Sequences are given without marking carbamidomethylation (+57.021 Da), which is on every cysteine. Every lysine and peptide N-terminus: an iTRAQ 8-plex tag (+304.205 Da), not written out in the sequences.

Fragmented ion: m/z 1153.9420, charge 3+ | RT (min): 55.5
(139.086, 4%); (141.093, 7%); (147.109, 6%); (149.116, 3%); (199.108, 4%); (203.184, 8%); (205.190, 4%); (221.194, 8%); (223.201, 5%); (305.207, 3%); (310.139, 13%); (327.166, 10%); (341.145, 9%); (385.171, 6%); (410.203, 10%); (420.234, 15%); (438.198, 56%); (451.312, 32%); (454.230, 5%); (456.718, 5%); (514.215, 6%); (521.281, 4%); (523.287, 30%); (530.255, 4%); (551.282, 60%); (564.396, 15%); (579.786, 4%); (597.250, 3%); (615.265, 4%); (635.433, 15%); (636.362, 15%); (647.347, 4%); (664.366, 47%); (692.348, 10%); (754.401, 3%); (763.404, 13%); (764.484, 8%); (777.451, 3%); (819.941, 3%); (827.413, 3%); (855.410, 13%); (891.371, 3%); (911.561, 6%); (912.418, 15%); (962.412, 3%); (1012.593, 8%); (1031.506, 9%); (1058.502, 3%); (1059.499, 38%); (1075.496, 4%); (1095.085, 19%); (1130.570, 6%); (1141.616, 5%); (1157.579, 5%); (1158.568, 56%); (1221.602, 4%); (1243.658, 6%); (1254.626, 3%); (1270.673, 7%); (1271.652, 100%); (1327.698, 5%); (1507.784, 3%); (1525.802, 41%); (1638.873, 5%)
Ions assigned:
y1 +K: 451.31
y2 +L: 564.40
y3 +A: 635.43
y4 +E: 764.48
y5 +F: 911.56
y6 +T: 1012.59
y7 +E: 1141.62
y8 +E: 1270.67
y9 +G: 1327.70
y9++: 664.37
y11 +PT: 1525.80
y11++: 763.40
y12 +I: 1638.87
y12++: 819.94
y17++: 1095.09
b1 +D: 420.23
b2 +T: 521.28
b4 +GN: 692.35
b5 +Y: 855.41
b6 +G: 912.42
b7 +F: 1059.50
b8 +V: 1158.57
b9 +L: 1271.65
y11-H2O: 1507.78
y11-H2O++: 754.40
b9-NH3: 1254.63
a5: 827.41
a7: 1031.51
a8: 1130.57
a9: 1243.66
int PT: 199.11
int PPD: 310.14
int PDQ: 341.15
int PTGE: 385.17
int PPDQ: 438.20
int PDQI: 454.23
int PTGEE: 514.22
int PPDQI: 551.28
Best match: DTGNYGFVLPPDQIIPTGEETFEALK, probability 99%
Modifications: only the fixed ones
Chemical formula: C144[13C]14H243N35[15N]2O49
Theoretical neutral mass: 3458.8071 Da
Protein match: Carboxypeptidase B (C7M84_024973, A0A3R7SYN4)
Organism: Penaeus vannamei
Residues the ladder does not order: G3-N4, P10-I14, P16-T17

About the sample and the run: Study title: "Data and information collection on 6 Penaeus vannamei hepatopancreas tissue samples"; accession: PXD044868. Biological source: Penaeus vannamei. Conditions of this sample: material: hepatopancreas; treatment: white spot syndrome virus infection; time: 12 h post infection. The sample was digested using trypsin. Spectra were acquired on Q Exactive HF.